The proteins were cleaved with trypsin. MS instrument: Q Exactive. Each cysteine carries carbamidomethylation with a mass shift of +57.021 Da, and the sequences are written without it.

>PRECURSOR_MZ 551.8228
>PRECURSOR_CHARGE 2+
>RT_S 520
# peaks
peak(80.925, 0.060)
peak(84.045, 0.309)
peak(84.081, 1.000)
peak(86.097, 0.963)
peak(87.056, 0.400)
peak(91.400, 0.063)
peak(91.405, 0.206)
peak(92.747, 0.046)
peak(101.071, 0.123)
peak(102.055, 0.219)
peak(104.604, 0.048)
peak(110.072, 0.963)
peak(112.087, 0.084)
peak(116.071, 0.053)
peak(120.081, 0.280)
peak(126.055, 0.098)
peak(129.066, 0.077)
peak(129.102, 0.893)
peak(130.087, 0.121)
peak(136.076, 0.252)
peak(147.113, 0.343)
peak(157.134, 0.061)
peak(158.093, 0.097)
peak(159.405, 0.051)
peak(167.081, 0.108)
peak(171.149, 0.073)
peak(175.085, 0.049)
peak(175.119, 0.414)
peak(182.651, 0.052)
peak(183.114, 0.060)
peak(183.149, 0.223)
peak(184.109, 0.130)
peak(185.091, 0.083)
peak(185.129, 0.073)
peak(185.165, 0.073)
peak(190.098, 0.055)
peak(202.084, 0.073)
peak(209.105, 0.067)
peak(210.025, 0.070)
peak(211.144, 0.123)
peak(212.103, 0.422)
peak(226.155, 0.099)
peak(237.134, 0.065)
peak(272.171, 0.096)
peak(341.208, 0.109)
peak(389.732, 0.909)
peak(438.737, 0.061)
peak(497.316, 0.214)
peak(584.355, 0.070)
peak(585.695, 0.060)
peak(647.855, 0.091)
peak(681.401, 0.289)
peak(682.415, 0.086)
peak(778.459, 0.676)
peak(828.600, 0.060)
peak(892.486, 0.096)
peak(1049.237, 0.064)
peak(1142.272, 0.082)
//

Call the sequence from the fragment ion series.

The precursor at m/z 551.8228, charge 2+, has a neutral mass of 1101.631 Da.

The y ladder begins at 19.018 (water plus a proton) and is read from the C-terminus:
y1 175.119: +156.101 = R
y2 272.171: +97.052 = P
y4 497.316: +225.145 = possibly K + P (order not shown)
y5 584.355: +87.039 = S
y6 681.401: +97.046 = P
y7 778.459: +97.058 = P
y8 892.486: +114.027 = N
Final y -> MH+: 210.15 = possibly L/I + P (order not shown)

Result: [210.15]NPPS[225.145]PR, incomplete where a mass is shown.

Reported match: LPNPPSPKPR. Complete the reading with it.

LP accounts for the 210.15 gap (calc. 210.137).
PK accounts for the 225.145 gap (calc. 225.148).
Total: 1101.629 Da calculated, 1101.631 Da from the precursor.

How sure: very high
What each peak is: 175.12 [y1 +R], 272.17 [y2 +P], 497.32 [y4 +PK], 584.36 [y5 +S], 681.40 [y6 +P], 341.21 [y6++], 778.46 [y7 +P], 389.73 [y7++], 892.49 [y8 +N], 211.14 [b2 +LP], 158.09 [y1-NH3], 183.15 [a2], 84.08 [imm. K-NH3], 86.10 [imm. L/I], 87.06 [imm. N], 112.09 [imm. R-NH3]